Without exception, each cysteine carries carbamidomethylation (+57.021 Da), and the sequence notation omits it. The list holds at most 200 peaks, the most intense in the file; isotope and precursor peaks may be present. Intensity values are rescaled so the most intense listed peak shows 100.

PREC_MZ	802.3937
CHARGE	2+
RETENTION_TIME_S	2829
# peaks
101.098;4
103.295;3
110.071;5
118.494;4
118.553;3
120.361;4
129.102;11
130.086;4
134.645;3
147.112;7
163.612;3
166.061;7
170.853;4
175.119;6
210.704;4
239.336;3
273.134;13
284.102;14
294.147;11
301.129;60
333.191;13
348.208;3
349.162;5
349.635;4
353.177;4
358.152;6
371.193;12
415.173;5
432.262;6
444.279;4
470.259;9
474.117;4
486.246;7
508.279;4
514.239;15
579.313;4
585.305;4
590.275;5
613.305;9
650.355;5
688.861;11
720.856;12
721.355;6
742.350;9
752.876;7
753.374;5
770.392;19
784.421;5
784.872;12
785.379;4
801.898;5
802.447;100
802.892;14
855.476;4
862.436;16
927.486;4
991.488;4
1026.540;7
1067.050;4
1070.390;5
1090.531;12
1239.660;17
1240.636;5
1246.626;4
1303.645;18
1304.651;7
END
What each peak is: H immonium (110.071), y1-H2O (129.102), y1-NH3 (130.086), y1 (147.112), a2 (273.134), y2 (294.147), b2 (301.129), b3 (358.152), b4 (415.173), y4-CH4SO (444.279), a5 (486.246), y4 (508.279), b5 (514.239), y5 (579.313), b12-H2O^2 (590.275), b6 (613.305), y6 (650.355), y14-CH4SO^2 (688.861), y14^2 (720.856), y14^2 13C (721.355), b7 (742.350), p-CH4SO^2 (770.392), y8 (862.436), y9 (991.488), y10-CH4SO (1026.540), y10 (1090.531), y13-CH4SO (1239.660), y12 (1246.626), y13 (1303.645), y13 13C (1304.651)
Best match: YHGGVVEPDAATLM(+15.99)K
Match probability: 99%
PTMs: oxidation on M14; Molecular formula: C70H110N18O23S; Precursor error: +1.0 ppm; Explained intensity: 52%; Backbone bonds with an ion: 12 of 14; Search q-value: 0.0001; Species: Marchantia polymorpha; Precursor neutral mass: 1602.773 Da; Order taken from the database: P8-D9, T12-L13

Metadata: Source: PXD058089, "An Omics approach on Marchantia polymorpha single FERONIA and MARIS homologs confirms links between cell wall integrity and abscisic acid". The sample was obtained from Marchantia polymorpha. Sample details: run type: fraction series; material: thallus with rhizoids; pooled conditions: Tak-1, Tak-2, Mpfer-1, Mpmri-1; extract: strong cation exchange fractionation; fraction: SCX fraction 7. Digestion protease: trypsin. The instrument was Q Exactive Plus, and the fragmentation method was HCD.